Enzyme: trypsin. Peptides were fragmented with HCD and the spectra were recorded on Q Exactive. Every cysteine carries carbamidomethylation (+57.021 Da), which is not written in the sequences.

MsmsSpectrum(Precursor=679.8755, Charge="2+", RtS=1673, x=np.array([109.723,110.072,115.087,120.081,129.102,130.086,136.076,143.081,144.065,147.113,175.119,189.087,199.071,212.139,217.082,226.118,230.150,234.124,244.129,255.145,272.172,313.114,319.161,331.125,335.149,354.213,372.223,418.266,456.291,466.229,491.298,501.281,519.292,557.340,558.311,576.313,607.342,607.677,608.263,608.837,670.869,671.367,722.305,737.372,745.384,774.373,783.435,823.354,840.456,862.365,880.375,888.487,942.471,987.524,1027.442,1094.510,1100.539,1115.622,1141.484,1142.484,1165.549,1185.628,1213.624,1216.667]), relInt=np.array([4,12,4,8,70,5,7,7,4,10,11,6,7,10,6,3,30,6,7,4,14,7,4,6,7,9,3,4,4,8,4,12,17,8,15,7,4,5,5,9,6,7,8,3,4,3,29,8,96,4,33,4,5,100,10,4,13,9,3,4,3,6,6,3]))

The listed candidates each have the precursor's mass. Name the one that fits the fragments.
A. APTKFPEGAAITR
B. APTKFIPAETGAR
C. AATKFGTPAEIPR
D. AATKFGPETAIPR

Answer: D

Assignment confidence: 99%
Peak assignments:
a2+ 115.09
Imm-F 120.08
b2+ 143.08
y1+ 175.12
TK-H2O internal 212.14
b3-H2O+ 226.12
TK internal 230.15
b3+ 244.13
y2-NH3+ 255.15
y2+ 272.17
b4-H2O+ 354.21
b4+ 372.22
y4+ 456.29
a5+ 491.30
b5-H2O+ 501.28
b5+ 519.29
y5+ 557.34
y10++ 558.31
b6+ 576.31
y11++ 608.84
parent-H2O++ 670.87
parent-NH3++ 671.37
y7+ 783.44
y8+ 840.46
y9+ 987.52
y10+ 1115.62
y11+ 1216.67